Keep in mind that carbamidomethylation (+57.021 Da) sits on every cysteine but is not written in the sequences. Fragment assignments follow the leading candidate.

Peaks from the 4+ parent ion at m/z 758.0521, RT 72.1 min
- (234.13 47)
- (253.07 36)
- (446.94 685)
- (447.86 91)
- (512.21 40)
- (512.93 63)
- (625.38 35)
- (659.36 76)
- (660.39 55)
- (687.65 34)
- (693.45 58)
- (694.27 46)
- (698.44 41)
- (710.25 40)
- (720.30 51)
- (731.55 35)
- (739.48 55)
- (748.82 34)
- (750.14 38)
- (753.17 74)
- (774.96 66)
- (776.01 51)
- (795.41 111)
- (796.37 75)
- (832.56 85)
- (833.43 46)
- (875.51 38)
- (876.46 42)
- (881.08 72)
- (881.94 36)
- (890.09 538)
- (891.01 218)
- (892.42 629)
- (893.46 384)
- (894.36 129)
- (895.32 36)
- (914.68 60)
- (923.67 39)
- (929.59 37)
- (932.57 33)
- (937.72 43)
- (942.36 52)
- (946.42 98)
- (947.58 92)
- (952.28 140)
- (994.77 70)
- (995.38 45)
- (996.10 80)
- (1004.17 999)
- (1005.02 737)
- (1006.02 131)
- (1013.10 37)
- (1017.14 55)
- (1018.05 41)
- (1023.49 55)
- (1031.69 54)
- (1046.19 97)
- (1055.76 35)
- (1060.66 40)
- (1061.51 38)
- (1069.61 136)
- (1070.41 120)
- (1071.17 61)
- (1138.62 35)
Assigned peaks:
234.13	y2 +SK
795.41	y7
892.42	y8 +P
446.94	y8^2+
1023.49	y9 +M
1138.62	y10 +D
253.07	b2 +DH
942.36	b8
774.96	b13^2+
832.56	b14^2+ +D
890.09	b15^2+ +D
946.42	b16^2+ +I
1004.17	b17^2+ +D
1069.61	b18^2+ +M
720.30	y6-H2O
893.46	y8 13C
ID: DHNSEDEDEDKYADDIDMPGQNFDSK [near certain]
Modifications: none
Molecular formula: C123H177N33O55S
Error: +0.1 ppm
Explained intensity: 52%
Bonds covered: 10 of 25
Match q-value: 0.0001
Source protein: Pre-mRNA-splicing factor SLU7 (SLU7, O95391)
Location: 232-257
Order not fixed by the main ion series: D1-H2, N3-D8, E9-A13, G20-D24, S25-K26

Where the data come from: The sample is from Homo sapiens. Experimental condition: strain: HEK293 Flp-In T-REx; material: centrosome-nucleus complexes; extract: streptavidin pull-down (BioID). For digestion, trypsin was used. Fragment spectra were generated by CID and measured on Orbitrap Fusion. The fragment scans are low resolution (about ±0.5 m/z).